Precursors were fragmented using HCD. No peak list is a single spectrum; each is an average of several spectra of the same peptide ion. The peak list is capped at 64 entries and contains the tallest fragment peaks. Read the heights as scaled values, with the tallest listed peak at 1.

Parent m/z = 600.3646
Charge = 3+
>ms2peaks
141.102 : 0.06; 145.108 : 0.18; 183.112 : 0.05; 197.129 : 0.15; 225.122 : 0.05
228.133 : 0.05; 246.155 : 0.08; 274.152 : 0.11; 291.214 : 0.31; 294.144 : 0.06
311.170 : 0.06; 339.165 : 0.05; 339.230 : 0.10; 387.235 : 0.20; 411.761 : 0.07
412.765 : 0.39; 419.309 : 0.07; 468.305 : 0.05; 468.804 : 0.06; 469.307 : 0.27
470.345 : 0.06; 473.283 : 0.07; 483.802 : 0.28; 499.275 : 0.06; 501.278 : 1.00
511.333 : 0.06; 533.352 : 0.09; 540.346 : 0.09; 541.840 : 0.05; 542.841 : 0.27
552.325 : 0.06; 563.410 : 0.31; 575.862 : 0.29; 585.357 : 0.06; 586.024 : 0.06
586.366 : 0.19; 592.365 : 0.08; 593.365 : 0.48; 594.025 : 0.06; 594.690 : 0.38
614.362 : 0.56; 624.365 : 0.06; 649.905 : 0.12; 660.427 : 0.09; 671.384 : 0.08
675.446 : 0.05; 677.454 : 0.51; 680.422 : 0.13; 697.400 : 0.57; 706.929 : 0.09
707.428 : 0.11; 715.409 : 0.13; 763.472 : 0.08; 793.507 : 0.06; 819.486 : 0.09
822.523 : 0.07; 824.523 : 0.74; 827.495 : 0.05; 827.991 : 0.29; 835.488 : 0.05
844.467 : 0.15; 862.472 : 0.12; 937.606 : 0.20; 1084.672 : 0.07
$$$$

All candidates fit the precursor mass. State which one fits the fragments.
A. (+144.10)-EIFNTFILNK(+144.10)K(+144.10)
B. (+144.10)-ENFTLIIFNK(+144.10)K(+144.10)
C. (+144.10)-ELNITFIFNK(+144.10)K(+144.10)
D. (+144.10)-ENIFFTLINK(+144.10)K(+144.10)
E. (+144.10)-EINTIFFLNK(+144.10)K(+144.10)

Answer: C, (+144.10)-ELNITFIFNK(+144.10)K(+144.10). Compare the matched b and y ions: 8 for A, 11 for B, 20 for C, 8 for D and 16 for E.

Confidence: firm, 99%
Fragment matches: 145.108: intact tag, 228.133: LN internal, 246.155: a1, 274.152: b1, 291.214: y1, 339.230: y3++, 387.235: b2, 412.765: y4++, 469.307: y5++, 473.283: a3, 501.278: b3, 542.841: y6++, 563.410: y2, 586.366: a4, 593.365: y7++, 594.690: precursor-NH3+++, 614.362: b4, 649.905: y8++, 660.427: y3-NH3, 677.454: y3, 697.400: b5-H2O, 706.929: y9++, 707.428: y9++ isotope, 715.409: b5, 763.472: y10++, 824.523: y4, 844.467: b6-H2O, 862.472: b6, 937.606: y5, 1084.672: y6